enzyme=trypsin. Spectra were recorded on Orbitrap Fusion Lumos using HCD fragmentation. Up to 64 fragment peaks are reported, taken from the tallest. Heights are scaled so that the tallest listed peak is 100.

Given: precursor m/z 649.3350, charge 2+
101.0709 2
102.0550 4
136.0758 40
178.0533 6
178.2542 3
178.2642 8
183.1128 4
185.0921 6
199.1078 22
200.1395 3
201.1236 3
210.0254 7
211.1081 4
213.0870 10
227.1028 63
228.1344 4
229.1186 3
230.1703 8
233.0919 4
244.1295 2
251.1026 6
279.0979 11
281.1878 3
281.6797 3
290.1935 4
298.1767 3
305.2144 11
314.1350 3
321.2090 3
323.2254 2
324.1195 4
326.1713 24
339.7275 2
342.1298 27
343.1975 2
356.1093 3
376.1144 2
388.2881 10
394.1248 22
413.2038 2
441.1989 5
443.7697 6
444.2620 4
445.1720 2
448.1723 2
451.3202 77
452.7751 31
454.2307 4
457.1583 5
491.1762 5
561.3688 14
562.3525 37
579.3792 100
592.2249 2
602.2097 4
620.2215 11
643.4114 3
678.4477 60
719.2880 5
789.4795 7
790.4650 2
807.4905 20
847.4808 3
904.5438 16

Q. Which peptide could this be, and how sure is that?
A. YDDPEVQK(tmtpro) - very high, 99%

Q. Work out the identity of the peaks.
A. 101.0709 immonium Q, 102.0550 immonium E, 136.0758 immonium Y, 185.0921 int(DP-28), 199.1078 int(PE-28), 200.1395 int(VQ-28), 201.1236 int(EV-28), 211.1081 int(EV-18), 213.0870 int(DP), 227.1028 int(PE), 228.1344 int(VQ), 229.1186 int(EV), 251.1026 a2, 279.0979 b2, 305.2144 tag ion, 324.1195 int(DPE-18), 326.1713 int(PEV), 342.1298 int(DPE), 376.1144 b3-18, 394.1248 b3, 441.1989 int(DPEV), 443.7697 y5-18^2, 444.2620 y5-17^2, 451.3202 y1, 452.7751 y5^2, 454.2307 int(PEVQ), 457.1583 int(DDPE), 491.1762 b4, 561.3688 y2-18, 562.3525 y2-17, 579.3792 y2, 592.2249 a5, 602.2097 b5-18, 620.2215 b5, 678.4477 y3, 719.2880 b6, 789.4795 y4-18, 790.4650 y4-17, 807.4905 y4, 904.5438 y5

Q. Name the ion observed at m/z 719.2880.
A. mz=719.2880; ion=b6; description=the first 6 residues (YDDPEV), charge 1+